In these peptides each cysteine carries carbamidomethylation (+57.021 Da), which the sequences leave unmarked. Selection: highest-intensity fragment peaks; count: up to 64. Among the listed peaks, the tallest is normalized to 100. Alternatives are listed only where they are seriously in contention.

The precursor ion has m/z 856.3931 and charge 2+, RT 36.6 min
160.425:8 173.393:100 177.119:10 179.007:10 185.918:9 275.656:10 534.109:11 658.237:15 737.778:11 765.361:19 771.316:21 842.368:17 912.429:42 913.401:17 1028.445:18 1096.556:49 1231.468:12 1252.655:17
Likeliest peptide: EVLNDLDAAIGDADHGS
Certainty: probable, 90%
Modifications: none; Precursor mass error: +1.2 ppm; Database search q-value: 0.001; Taxon: Ferrimicrobium acidiphilum; Precursor neutral mass: 1710.772 Da; Termini: one end was not made by the enzyme
Identified fragments:
160.425 8 ?
173.393 100 ?
177.119 10 ?
179.007 10 ?
185.918 9 ?
275.656 10 ?
534.109 11 ?
658.237 15 y(7)
737.778 11 ?
765.361 19 ?
771.316 21 y(8)
842.368 17 y(9)
912.429 42 ?
913.401 17 y(10)
1028.445 18 y(11)
1096.556 49 ?
1231.468 12 ?
1252.655 17 ?

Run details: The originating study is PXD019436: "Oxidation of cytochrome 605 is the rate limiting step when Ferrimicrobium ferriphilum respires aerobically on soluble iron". Sample source (organism): Ferrimicrobium acidiphilum DSM 19497. Experimental condition: run type: fraction series; strain: DSM 19497; material: cells; fraction: basic reverse phase fraction 04. Proteolytic enzyme: trypsin. How were the spectra acquired? On Orbitrap Fusion, using HCD.